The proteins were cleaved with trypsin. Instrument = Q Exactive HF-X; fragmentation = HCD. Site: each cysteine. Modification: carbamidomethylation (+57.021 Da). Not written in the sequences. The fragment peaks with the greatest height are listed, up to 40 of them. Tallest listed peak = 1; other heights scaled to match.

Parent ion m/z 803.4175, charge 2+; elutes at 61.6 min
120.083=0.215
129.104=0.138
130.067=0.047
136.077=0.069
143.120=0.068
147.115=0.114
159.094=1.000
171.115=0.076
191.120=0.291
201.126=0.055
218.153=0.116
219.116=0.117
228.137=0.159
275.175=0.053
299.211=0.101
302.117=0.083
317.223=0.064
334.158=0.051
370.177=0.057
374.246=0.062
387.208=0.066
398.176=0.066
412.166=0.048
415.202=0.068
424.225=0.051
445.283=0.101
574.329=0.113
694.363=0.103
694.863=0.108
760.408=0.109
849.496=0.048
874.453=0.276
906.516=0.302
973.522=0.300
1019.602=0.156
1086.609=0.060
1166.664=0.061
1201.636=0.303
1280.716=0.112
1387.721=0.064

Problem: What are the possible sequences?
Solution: AFWN(+0.98)LVNWEQVAK
Reliability: 0.99

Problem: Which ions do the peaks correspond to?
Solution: y1 at 147.115, y2 at 218.153, y3 at 317.223, y4 at 445.283, y5 at 574.329, y6 at 760.408, y7 at 874.453, y8 at 973.522, y9 at 1086.609, y10 at 1201.636, y11 at 1387.721, y11^2 at 694.363, b2 at 219.116, y1-H2O at 129.104, y2-NH3 at 201.126, y3-H2O at 299.211, a2 at 191.120, int VA-CO at 143.120, int VA at 171.115, int QV at 228.137, int WN(+0.98) at 302.117, int FW at 334.158, int WN(+0.98)L at 415.202, immonium F at 120.083, immonium W at 159.094, y11^2 13C at 694.863

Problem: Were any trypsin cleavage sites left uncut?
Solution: Missed sites: 0.